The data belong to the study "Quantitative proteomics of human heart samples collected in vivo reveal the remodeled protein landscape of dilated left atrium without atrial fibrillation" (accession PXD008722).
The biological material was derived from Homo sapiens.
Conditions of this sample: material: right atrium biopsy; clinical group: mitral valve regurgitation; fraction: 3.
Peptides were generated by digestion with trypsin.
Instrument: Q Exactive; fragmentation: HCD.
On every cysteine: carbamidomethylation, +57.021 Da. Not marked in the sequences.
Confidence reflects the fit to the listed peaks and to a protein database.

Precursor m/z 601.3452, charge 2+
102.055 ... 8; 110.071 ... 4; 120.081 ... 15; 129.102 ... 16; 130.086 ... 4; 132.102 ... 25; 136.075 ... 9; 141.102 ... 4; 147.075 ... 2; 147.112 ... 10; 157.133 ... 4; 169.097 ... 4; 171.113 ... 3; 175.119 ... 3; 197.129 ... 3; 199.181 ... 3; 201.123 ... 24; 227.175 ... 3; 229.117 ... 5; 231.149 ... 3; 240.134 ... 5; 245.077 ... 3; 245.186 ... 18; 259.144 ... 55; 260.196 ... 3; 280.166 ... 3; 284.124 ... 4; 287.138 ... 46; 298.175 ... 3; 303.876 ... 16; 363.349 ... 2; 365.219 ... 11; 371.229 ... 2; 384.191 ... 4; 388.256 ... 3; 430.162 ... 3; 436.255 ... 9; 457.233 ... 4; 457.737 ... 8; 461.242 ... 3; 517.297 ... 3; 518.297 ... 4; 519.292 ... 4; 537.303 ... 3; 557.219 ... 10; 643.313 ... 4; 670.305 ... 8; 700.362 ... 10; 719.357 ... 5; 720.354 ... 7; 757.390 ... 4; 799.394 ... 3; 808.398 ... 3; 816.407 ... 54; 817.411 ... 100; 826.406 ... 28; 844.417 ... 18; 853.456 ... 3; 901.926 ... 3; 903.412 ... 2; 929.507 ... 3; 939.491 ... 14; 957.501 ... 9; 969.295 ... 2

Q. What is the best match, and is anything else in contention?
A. APAPVTYGSLLL, probability 99%

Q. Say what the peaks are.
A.
b9-H2O	826.41
y1	132.10
y2	245.19
b9	844.42
b10-H2O	939.49
internal PAPV	365.22
b7	700.36
b5	436.26
imm(Y)	136.08
b10	957.50
b3	240.13
b2	169.10
b6-H2O	519.29
a2	141.10
b8	757.39
internal PVT-H2O	280.17
a10	929.51
y2-H2O	227.18
internal PVT	298.18
b6	537.30
internal PVTY	461.24
internal GSLL	371.23

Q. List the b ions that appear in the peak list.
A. b2, b3, b5, b6, b7, b8, b9 and b10.

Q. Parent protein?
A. AP-5 complex subunit mu-1 (AP5M1, Q9H0R1), residues 479 to 490.

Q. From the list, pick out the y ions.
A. y1 and y2.